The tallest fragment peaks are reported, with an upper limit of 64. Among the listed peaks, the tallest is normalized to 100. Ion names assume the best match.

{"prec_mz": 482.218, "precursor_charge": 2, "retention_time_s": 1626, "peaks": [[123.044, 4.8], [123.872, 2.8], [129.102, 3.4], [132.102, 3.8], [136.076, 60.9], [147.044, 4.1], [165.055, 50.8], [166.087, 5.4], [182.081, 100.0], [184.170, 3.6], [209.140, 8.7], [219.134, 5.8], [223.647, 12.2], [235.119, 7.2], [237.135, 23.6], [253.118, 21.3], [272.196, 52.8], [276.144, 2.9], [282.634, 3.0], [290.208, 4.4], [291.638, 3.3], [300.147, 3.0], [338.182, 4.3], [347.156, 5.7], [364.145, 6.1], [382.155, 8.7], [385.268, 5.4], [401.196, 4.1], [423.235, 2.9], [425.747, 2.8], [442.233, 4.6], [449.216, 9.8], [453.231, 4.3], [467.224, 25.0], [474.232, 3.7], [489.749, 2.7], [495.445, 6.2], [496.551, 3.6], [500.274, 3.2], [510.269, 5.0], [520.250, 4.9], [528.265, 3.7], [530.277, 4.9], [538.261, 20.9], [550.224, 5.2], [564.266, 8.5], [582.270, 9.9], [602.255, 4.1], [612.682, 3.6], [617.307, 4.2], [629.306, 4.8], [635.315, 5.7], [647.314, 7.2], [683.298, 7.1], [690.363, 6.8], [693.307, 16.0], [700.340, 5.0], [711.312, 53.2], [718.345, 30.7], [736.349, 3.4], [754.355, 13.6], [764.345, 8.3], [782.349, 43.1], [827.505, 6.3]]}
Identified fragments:
- Imm-Y, 136.076
- y(1), 182.081
- int. HV-CO, 209.140
- int. PH, 235.119
- int. HV, 237.135
- y(2), 253.118
- b(5)-H2O++, 282.634
- b(5)++, 291.638
- int. HVT, 338.182
- b(6)-H2O++, 347.156
- b(3)-H2O, 364.145
- b(3), 382.155
- int. HVTE, 467.224
- b(5), 582.270
- int. PHVTEA, 635.315
- b(6)-CH4SO, 647.314
- b(6)-H2O, 693.307
- b(6), 711.312
- a(7), 754.355
- b(7)-H2O, 764.345
- b(7), 782.349
Leading candidate: M(ox)PHVTEAY (fairly high, 95%)
Modified residues: oxidation on M1
Calculated mass: 962.4168 Da
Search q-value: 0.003
Protein match: Ubiquitin-like modifier-activating enzyme 7 (UBA7, P41226)
Species: Homo sapiens
Stretches of unproven order: M1-H3, V4-T5

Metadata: The sample was obtained from Homo sapiens. Experimental condition: strain: C1R.B*35:01; material: B-lymphoblastoid cells; genotype: transfected with HLA-B*35:01; treatment: uninfected; extract: HLA class I peptides immunopurified with W6/32 antibody; fraction: pool 3. The spectra come from peptides that were not subjected to protease digestion. MS/MS acquired on Q Exactive.